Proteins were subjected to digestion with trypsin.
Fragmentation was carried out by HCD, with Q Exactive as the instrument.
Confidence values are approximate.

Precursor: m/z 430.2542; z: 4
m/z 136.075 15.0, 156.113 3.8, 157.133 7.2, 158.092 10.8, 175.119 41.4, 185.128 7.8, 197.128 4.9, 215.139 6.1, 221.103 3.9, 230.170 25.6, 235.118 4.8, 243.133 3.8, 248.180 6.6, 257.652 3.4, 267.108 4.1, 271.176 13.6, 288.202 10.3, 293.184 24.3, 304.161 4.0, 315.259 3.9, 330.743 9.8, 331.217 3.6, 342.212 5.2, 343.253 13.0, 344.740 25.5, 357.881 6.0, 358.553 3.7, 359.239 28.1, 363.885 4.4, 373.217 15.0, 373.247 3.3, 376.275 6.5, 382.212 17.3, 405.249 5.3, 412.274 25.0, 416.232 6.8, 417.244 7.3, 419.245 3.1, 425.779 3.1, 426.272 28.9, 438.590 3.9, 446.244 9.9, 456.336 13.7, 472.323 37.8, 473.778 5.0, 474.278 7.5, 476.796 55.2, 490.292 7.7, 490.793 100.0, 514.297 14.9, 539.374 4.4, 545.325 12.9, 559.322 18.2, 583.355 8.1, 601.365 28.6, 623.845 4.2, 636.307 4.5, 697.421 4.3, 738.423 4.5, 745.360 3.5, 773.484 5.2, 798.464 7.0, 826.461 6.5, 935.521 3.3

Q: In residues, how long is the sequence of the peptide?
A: Number of residues: 10.

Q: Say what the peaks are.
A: 490.793 -> b4++, 175.119 -> y1+, 472.323 -> y4+, 426.272 -> b3++, 601.365 -> y5+, 359.239 -> y3+, 230.170 -> cleaved tag, 344.740 -> b2++, 559.322 -> b5++, 136.075 -> imm. Y, 373.217 -> b5+++, 271.176 -> y2-NH3+, 158.092 -> y1-NH3+, 288.202 -> y2+, 583.355 -> y5-H2O+, 185.128 -> internal LA, 157.133 -> internal LA-CO, 416.232 -> b6+++, 215.139 -> internal EL-CO, 342.212 -> y3-NH3+, 738.423 -> y6+, 623.845 -> b6++, 267.108 -> internal EH, 243.133 -> internal EL, 331.217 -> b1+

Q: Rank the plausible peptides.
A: [TMT6plex]-TK[TMT6plex]YEHELALR (prob. 99%)

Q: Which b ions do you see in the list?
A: b1, b2, b3, b4, b5 and b6.